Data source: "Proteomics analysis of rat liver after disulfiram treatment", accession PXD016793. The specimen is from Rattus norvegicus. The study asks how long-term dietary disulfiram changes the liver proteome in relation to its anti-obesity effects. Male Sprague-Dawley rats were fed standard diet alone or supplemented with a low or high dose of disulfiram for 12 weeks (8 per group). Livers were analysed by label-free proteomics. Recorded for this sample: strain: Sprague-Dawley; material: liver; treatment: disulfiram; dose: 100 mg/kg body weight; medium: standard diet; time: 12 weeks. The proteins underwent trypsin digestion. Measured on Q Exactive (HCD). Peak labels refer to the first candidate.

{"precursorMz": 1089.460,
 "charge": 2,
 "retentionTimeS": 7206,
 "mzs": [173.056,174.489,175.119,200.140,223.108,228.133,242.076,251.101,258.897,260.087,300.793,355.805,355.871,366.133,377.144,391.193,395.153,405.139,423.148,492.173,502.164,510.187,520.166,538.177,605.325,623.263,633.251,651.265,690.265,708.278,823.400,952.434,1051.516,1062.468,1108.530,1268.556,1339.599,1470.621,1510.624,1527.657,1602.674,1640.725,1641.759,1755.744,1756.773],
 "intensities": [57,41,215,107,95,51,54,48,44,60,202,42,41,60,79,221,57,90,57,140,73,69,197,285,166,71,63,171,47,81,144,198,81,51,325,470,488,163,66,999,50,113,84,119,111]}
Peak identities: 175.12 = y1 +R | 391.19 = y3 +SE | 605.33 = y5 +TL | 823.40 = y7 +SM | 952.43 = y8 +E | 1051.52 = y9 +V | 1108.53 = y10 +G | 1268.56 = y11 +C[+57.0215] | 1339.60 = y12 +A | 1470.62 = y13 +M | 1527.66 = y14 +G | 1640.73 = y15 +I | 1755.74 = y16 +D | 173.06 = b2 +N[+0.9840]G | 260.09 = b3 +S | 423.15 = b4 +Y | 538.18 = b5 +D | 651.27 = b6 +I | 708.28 = b7 +G | 1510.62 = y14-NH3 | 242.08 = b3-H2O | 405.14 = b4-H2O | 520.17 = b5-H2O | 633.25 = b6-H2O | 690.27 = b7-H2O | 395.15 = a4 | 623.26 = a6 | 223.11 = internal SY-CO | 251.10 = internal SY
Best hit: N[+0.9840]GSYDIGMAC[+57.0215]GVESMTLSER (0.98)
PTMs: deamidation on N1 and carbamidomethylation on C10
Elemental formula: C87H140N24O35S3
Matched intensity: 81%
Backbone bonds with an ion: 15 of 19
Observed mass: 2176.905 Da